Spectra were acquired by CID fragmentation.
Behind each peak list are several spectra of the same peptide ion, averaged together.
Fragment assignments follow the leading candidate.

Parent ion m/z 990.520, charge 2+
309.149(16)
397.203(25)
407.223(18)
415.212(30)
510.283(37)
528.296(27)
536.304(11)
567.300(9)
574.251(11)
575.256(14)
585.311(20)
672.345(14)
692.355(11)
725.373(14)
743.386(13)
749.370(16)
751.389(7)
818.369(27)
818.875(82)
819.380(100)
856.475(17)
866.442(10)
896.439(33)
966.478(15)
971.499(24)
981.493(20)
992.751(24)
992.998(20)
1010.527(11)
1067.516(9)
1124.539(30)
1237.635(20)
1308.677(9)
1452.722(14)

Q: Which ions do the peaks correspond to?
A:
b4-H2O+	397.203
y3+	407.223
b4+	415.212
b5-H2O+	510.283
b5+	528.296
b6-H2O+	567.300
b6+	585.311
b7+	672.345
y6+	692.355
b8-H2O+	725.373
b8+	743.386
y7+	749.370
b9+	856.475
y8+	896.439
b10+	971.499
parent-H2O++	981.493
y10+	1124.539
y11+	1237.635
y12+	1308.677
y14+	1452.722

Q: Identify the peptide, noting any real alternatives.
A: VDVTIGSALDIFGGDLPYK
ID confidence: secure

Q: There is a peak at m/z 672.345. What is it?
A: m/z 672.345 is due to b7+, that is, the first 7 residues (VDVTIGS), charge 1+.

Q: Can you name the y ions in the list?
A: y3, y6, y7, y8, y10, y11, y12 and y14.

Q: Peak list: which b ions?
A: b4, b5, b6, b7, b8, b9 and b10.